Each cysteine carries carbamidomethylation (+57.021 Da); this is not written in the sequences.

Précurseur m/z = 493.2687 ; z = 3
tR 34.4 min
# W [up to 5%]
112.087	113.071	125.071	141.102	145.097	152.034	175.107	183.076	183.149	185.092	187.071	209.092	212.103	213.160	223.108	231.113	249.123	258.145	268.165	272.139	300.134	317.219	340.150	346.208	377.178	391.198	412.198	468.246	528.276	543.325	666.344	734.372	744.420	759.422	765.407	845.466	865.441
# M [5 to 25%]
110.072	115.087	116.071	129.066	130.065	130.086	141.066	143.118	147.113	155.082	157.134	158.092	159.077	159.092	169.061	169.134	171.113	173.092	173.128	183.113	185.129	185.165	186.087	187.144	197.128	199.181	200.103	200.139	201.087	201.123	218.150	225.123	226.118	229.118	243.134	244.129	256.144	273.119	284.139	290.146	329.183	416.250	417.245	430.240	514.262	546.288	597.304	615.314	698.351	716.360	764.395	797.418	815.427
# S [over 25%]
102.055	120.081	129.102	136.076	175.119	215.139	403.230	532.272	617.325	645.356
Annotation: 175.119 y_1, 290.146 y_2, 403.230 y_3, 532.272 y_4, 645.356 y_5, 744.420 y_6, 845.466 y_7, 243.134 b_2, 734.372 b_6, 158.092 y_1-NH3, 272.139 y_2-H2O, 273.119 y_2-NH3, 514.262 y_4-H2O, 225.123 b_2-H2O, 340.150 b_3-H2O, 468.246 b_4-H2O, 615.314 b_5-H2O, 716.360 b_6-H2O, 815.427 b_7-H2O, 102.055 a_1, 215.139 a_2, 173.128 TV-CO internal, 183.113 TV-H2O internal, 185.165 VI-CO internal, 201.123 TV internal, 213.160 VI internal, 229.118 ID internal, 231.113 FT-H2O internal, 244.129 DK internal, 249.123 FT internal, 391.198 DKF internal, 112.087 imm R-NH3, 120.081 imm F
Interpretation: EIDKFTVIELDR
Estimated confidence: 0.99
Other contenders: none in contention
PTMs: none; Chemical formula: C66H108N16O22; Precursor mass error: +1.3 ppm; Explained intensity: 47%; Backbone bonds with an ion: 8 of 11; Neutral mass: 1476.784 Da; Residues whose order the peaks leave open: E1-I2, D3-F5

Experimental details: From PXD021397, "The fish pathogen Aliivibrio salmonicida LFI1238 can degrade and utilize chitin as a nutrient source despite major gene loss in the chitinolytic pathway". Material from Aliivibrio salmonicida LFI1238 was analysed. Experimental condition: strain: LFI1238; medium: minimal medium with 1% beta-chitin as sole carbon source; time: mid-exponential phase. Proteins were digested with trypsin. The mass spectrometer used was Q Exactive, with HCD as the fragmentation method.